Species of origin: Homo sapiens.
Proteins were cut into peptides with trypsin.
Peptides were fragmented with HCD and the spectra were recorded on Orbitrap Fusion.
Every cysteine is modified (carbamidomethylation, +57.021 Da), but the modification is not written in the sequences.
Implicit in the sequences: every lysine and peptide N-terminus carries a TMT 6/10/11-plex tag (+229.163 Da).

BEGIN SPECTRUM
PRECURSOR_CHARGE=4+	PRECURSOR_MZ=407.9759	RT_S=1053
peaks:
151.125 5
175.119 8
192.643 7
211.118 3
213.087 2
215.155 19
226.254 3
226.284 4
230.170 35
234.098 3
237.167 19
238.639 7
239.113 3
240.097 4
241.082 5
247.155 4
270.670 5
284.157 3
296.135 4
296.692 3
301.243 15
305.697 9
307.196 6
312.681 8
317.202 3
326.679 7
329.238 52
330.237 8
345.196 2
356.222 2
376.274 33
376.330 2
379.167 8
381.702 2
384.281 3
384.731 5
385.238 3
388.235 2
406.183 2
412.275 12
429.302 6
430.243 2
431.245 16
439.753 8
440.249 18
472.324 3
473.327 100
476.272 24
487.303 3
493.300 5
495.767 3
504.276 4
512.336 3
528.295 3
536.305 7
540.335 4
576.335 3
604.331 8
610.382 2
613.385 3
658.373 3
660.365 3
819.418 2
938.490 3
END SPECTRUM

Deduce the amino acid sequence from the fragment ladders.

For the precursor at m/z 407.9759 in charge state 4+, the neutral mass is 1627.874 Da.

y series, read from the C-terminus, beginning at water plus a proton (19.018):
y1 376.274: +357.256 = K(+229.16)
y2 473.327: +97.053 = P
y3 610.382: +137.055 = H
Going from the last y ion to the whole peptide (MH+): 1018.50 = residues left unassigned

For the b series, read from the N-terminus and start from a proton (1.007):
b1 329.238: +328.231 = V with the terminal +229.16
b2 476.272: +147.034 = M(+15.99)
b3 604.331: +128.059 = Q

Given the precursor mass, the b ion at 604.331 and the y ion at 610.382 break bonds that are 415.18 apart: residues left unassigned

So far the sequence reads VM(ox)Q<415.18>HPK, with masses in place of the unread parts.

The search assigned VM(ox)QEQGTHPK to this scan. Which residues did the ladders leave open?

- EQGT: calculated 415.170, observed 415.18
The peptide's calculated mass is 1627.876 Da.

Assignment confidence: confident
Interpreted peaks: y2 = 473.327; b1 = 329.238; cleaved tag = 230.170; y1 = 376.274; b2 = 476.272; y2++ = 237.167; y6-NH3++ = 440.249; a1 = 301.243; b2-CH4SO = 412.275; y3++ = 305.697; y6-H2O++ = 439.753; b3 = 604.331; y5++ = 384.731; internal GTH = 296.135; y7-H2O++ = 504.276; b3-CH4SO = 540.335; internal TH-CO = 211.118; internal TH = 239.113; a3 = 576.335; y3 = 610.382; y4++ = 356.222